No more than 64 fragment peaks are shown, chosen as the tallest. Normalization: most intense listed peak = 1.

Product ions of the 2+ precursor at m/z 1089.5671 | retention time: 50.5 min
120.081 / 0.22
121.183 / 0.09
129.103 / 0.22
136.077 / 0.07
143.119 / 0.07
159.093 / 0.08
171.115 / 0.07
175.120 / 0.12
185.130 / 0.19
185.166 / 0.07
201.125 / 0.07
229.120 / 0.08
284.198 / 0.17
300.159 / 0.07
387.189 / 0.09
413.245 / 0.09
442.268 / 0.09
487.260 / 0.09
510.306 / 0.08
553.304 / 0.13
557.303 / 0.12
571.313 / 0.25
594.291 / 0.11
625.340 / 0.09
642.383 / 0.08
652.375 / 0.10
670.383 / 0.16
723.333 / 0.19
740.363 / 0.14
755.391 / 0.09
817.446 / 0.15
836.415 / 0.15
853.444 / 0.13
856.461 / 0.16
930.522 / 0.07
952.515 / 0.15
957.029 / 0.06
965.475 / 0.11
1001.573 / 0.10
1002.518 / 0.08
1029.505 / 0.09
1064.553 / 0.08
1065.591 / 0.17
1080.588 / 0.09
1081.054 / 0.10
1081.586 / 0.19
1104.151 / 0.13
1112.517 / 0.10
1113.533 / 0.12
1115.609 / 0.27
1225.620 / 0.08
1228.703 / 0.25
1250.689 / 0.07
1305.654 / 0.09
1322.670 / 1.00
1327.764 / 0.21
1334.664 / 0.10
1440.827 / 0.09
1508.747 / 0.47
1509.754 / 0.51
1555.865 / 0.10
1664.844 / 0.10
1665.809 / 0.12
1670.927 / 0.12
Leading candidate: LAVETGVWPLFEIENGEFK
Certainty: 99%
Mods: none
Monoisotopic mass: 2177.1045 Da
Precursor error: +7.0 ppm
Share of listed intensity explained: 58%
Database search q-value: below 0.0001
Protein: Pyruvate oxidoreductase (Synthase) subunit beta (porB, Q6LX48)
Precursor neutral mass: 2177.120 Da
Fragment assignments:
120.081 / 0.22 [F immonium]
121.183 / 0.09 [n/a]
129.103 / 0.22 [y(1)-H2O]
136.077 / 0.07 [n/a]
143.119 / 0.07 [internal AV-CO]
159.093 / 0.08 [W immonium]
171.115 / 0.07 [internal AV]
175.120 / 0.12 [n/a]
185.130 / 0.19 [b(2)]
185.166 / 0.07 [n/a]
201.125 / 0.07 [internal VE-CO]
229.120 / 0.08 [internal VE]
284.198 / 0.17 [b(3)]
300.159 / 0.07 [internal AVE]
387.189 / 0.09 [internal VETG]
413.245 / 0.09 [b(4)]
442.268 / 0.09 [n/a]
487.260 / 0.09 [internal PLFE]
510.306 / 0.08 [n/a]
553.304 / 0.13 [b(6)-H2O]
557.303 / 0.12 [n/a]
571.313 / 0.25 [b(6)]
594.291 / 0.11 [y(5)]
625.340 / 0.09 [n/a]
642.383 / 0.08 [a(7)]
652.375 / 0.10 [b(7)-H2O]
670.383 / 0.16 [b(7)]
723.333 / 0.19 [y(6)]
740.363 / 0.14 [n/a]
755.391 / 0.09 [n/a]
817.446 / 0.15 [n/a]
836.415 / 0.15 [y(7)]
853.444 / 0.13 [n/a]
856.461 / 0.16 [b(8)]
930.522 / 0.07 [n/a]
952.515 / 0.15 [n/a]
957.029 / 0.06 [n/a]
965.475 / 0.11 [y(8)]
1001.573 / 0.10 [n/a]
1002.518 / 0.08 [n/a]
1029.505 / 0.09 [n/a]
1064.553 / 0.08 [n/a]
1065.591 / 0.17 [n/a]
1080.588 / 0.09 [n/a]
1081.054 / 0.10 [precursor-NH3²⁺]
1081.586 / 0.19 [n/a]
1104.151 / 0.13 [n/a]
1112.517 / 0.10 [y(9)]
1113.533 / 0.12 [n/a]
1115.609 / 0.27 [n/a]
1225.620 / 0.08 [y(10)]
1228.703 / 0.25 [n/a]
1250.689 / 0.07 [n/a]
1305.654 / 0.09 [y(11)-NH3]
1322.670 / 1.00 [y(11)]
1327.764 / 0.21 [n/a]
1334.664 / 0.10 [n/a]
1440.827 / 0.09 [n/a]
1508.747 / 0.47 [y(12)]
1509.754 / 0.51 [y(12) iso1]
1555.865 / 0.10 [n/a]
1664.844 / 0.10 [y(14)]
1665.809 / 0.12 [n/a]
1670.927 / 0.12 [n/a]

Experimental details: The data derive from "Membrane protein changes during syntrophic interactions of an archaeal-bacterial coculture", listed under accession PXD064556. Organisms in this study: Nitratidesulfovibrio vulgaris str. Hildenborough and Methanococcus maripaludis S2. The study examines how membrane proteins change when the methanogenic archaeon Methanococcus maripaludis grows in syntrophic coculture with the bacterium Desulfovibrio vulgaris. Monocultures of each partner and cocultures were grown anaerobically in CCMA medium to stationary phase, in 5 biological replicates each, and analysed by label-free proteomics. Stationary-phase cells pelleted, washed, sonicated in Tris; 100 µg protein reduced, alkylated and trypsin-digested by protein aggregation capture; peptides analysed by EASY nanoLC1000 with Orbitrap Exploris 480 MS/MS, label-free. enzyme=trypsin. The spectra come from Orbitrap Exploris 480, and fragmentation was by HCD.